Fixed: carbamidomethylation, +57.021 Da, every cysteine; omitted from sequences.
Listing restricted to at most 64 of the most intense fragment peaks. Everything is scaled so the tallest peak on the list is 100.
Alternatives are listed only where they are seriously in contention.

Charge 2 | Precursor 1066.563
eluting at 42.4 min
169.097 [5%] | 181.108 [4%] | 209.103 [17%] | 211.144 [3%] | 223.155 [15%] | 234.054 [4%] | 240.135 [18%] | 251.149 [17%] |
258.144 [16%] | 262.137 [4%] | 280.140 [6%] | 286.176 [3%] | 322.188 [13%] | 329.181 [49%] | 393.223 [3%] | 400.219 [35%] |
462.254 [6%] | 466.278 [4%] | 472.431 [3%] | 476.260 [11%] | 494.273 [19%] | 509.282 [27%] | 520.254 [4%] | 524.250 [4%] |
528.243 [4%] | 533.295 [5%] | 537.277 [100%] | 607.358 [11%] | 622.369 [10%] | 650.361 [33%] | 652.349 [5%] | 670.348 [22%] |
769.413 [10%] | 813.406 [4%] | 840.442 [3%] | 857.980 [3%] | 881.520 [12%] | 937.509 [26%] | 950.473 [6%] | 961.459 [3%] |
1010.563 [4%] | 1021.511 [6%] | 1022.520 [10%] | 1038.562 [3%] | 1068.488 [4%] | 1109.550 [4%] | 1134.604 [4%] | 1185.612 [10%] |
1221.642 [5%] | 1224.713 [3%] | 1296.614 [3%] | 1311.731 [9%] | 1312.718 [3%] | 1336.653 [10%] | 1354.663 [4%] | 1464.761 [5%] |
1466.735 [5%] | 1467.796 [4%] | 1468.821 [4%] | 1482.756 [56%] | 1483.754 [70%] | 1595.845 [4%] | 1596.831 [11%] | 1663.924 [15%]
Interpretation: [+43.0058]-TLAAHLPAEFTPAVHASLDK (99%)
Mods: carbamylation on the N-terminus | Calculated monoisotopic mass: 2131.1062 Da | Explained intensity: 76%
Explained peaks: 537.277: b5; 1483.754: y14 13C; 1482.756: y14; 329.181: b3; 400.219: b4; 650.361: b6; 509.282: a5; 937.509: y9; 670.348: y6; 240.135: b2-H2O; 251.149: internal HL; 209.103: internal AH; 258.144: b2; 223.155: internal HL-CO; 322.188: internal AHL; 476.260: internal PAVHA; 1185.612: y11; 622.369: a6; 769.413: y7; 280.140: internal AAH; 462.254: y4; 1464.761: y14-H2O; 169.097: internal PA; 652.349: y6-H2O; 533.295: y5; 1595.845: y15; 181.108: internal AH-CO; 262.137: y2; 393.223: internal LAAH; 1038.562: y10; 840.442: y8; 211.144: internal LP

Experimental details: The sample originates from Homo sapiens. Experimental condition: material: lung tissue; clinical group: lung squamous cell carcinoma tumor; method: label-free LC-MS/MS, Q Exactive, basic reversed-phase fractionation; fraction: bRPLC fraction 04. MS/MS fragmentation: HCD.